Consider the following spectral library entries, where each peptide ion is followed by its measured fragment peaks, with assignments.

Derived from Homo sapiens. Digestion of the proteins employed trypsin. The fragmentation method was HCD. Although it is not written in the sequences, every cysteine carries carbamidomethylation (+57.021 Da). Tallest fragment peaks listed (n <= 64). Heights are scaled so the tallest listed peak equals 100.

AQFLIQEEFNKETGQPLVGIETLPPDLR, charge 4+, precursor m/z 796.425
  120.081/2 F immonium
  143.118/4 internal GI-CO
  171.112/4 internal GI
  175.118/2 y1
  183.076/5 b2-NH3
  183.149/5 internal PL-CO
  200.103/11 b2
  211.144/5 internal PL
  213.086/5 internal PD
  269.222/2
  272.171/4
  288.202/25 y2
  299.171/18 y5 2+
  310.213/5 internal PLV
  347.171/11 b3
  367.233/4 internal PLVG
  383.192/2
  403.228/5 y3
  460.255/9 b4
  500.280/5 y4
  537.314/54
  573.337/6 b5
  578.818/2
  587.828/2
  597.335/100 y5
  642.362/4
  650.397/2
  660.369/4
  692.393/2
  701.410/2
  707.417/20
  710.413/12 y6
  773.459/2
  783.386/2
  789.891/4 b13 2+
  806.455/2
  811.467/14 y7
  820.505/12
  826.918/4
  830.444/4 b7
  873.930/2 b15-NH3 2+
  882.440/7 b15 2+
  886.532/2
  922.485/2 y8-H2O
  926.550/2
  931.460/2
  933.590/5
  937.493/4
  940.508/15 y8
  942.491/2
  943.558/6
  988.011/4
  1034.640/10
  1035.628/2
  1038.642/2
  1051.569/2
  1056.646/4
  1066.053/2
  1092.605/2 y10-H2O
  1110.619/10 y10
  1181.709/7
  1182.693/2
  1763.840/2 b15
  1764.856/5
Estimated probability: 0.99

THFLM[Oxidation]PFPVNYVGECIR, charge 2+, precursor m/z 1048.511
  110.072/12 H immonium
  120.081/5 F immonium
  126.055/5
  129.103/4
  136.076/5 Y immonium
  138.055/14
  138.066/2
  166.062/5
  167.093/7
  168.066/3
  175.119/7 y1
  195.088/21
  204.087/7
  211.119/7 a2
  217.135/3
  221.104/2 b2-H2O
  222.088/12
  233.166/2 internal FL-CO
  239.114/100 b2
  261.159/3 internal FL
  285.135/8 internal HF
  288.203/2 y2
  311.170/5 internal PVN
  313.130/3
  342.155/2
  344.196/2 internal FPV
  368.173/10 b3-H2O
  380.210/2
  386.182/91 b3
  398.219/2 internal HFL
  408.197/6 internal FLM[Oxidation]
  426.214/14
  448.235/8 y3
  471.269/5 a4
  474.237/2 internal PVNY
  481.254/5 b4-H2O
  499.268/24 b4
  554.305/2
  564.298/2
  573.250/2
  582.303/12 b5-CH4SO
  618.311/2 a5
  628.291/2 b5-H2O
  634.297/9 y5
  646.302/12 b5
  733.369/6 y6
  826.423/2 b7-CH4SO
  896.427/7 y7
  978.699/2
  1010.476/6 y8
  1017.018/2
  1077.510/2
  1206.596/33 y10
  1353.658/6 y11
  1433.661/2
  1434.684/2
  1450.716/74 y12
  1533.760/16 y13-CH4SO
  1535.735/5
  1646.850/11
  1647.832/8
  1793.882/7
  1794.907/8
  1795.882/5
Estimated probability: 0.99

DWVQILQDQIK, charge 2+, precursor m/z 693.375
  101.072/15 Q immonium
  102.056/4
  120.081/41
  129.102/12 y1-H2O
  130.065/12
  130.086/7 y1-NH3
  133.086/12
  136.076/15
  143.118/3
  147.113/16 y1
  157.097/6
  158.069/4
  159.092/6 W immonium
  175.120/6
  183.150/5
  185.092/4
  197.130/3
  201.124/4
  228.134/17 internal VQ
  242.151/4 internal QI
  244.093/5 internal QD
  250.118/4
  274.119/35 a2
  278.116/3
  284.102/11 b2-H2O
  292.129/3
  302.113/100 b2
  302.147/5
  357.177/5 internal LQD
  378.717/3
  380.152/3
  380.203/4
  388.258/3 y3
  401.182/20 b3
  402.357/3
  438.229/3
  503.282/15 y4
  529.240/12 b4
  561.301/12
  566.288/7
  567.303/3
  612.678/11
  613.007/5
  613.342/11
  614.324/5
  631.338/17 y5
  642.323/6 b5
  685.327/4
  713.362/11
  744.426/53 y6
  756.425/6
  784.398/6
  801.400/5
  804.413/4
  849.368/4
  857.513/39 y7
  894.493/4
  967.551/9 y8-H2O
  968.553/23
  969.537/13
  985.568/38 y8
  1005.268/5
  1084.630/16 y9
  1092.529/7
Estimated probability: 0.99